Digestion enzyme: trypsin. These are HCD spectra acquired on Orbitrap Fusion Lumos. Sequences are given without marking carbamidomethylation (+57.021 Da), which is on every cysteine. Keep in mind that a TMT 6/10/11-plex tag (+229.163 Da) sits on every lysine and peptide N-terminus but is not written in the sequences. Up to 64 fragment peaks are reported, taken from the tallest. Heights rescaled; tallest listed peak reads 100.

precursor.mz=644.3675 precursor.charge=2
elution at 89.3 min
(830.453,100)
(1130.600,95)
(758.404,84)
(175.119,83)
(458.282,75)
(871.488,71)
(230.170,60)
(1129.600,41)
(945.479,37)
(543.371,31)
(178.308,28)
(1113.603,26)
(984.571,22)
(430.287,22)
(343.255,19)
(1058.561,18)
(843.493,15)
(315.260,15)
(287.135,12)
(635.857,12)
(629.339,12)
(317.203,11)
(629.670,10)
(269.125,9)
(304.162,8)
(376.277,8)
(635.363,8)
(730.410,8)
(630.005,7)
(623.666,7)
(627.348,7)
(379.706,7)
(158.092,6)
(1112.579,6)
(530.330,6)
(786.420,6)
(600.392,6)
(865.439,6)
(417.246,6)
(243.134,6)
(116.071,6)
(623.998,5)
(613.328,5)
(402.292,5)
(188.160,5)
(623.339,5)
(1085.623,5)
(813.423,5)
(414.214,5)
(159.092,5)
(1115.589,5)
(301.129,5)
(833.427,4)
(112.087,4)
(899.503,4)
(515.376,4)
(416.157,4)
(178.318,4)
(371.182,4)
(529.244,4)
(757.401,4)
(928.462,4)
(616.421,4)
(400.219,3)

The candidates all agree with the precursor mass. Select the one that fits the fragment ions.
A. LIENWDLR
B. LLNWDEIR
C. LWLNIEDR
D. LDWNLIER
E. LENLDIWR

The answer is D. Matched ions (b and y): 4 for A, 6 for B, 4 for C, 11 for D and 4 for E.

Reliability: very high
Peaks accounted for: imm R-NH3 at 112.09; y1-NH3 at 158.09; imm W at 159.09; y1 at 175.12; tag ion at 230.17; internal-IE at 243.13; y2-NH3 at 287.14; internal-WN at 301.13; y2 at 304.16; a1 at 315.26; b1 at 343.26; y3-NH3 at 400.22; internal-WNL at 414.21; internal-DWN at 416.16; y3 at 417.25; a2 at 430.29; b2 at 458.28; internal-DWNL at 529.24; y4 at 530.33; y5-NH3 at 627.35; precursor-H2O²⁺ at 635.36; precursor-NH3²⁺ at 635.86; a4 at 730.41; b4 at 758.40; y6-NH3 at 813.42; y6 at 830.45; a5 at 843.49; b5 at 871.49; y7-NH3 at 928.46; y7 at 945.48; b6 at 984.57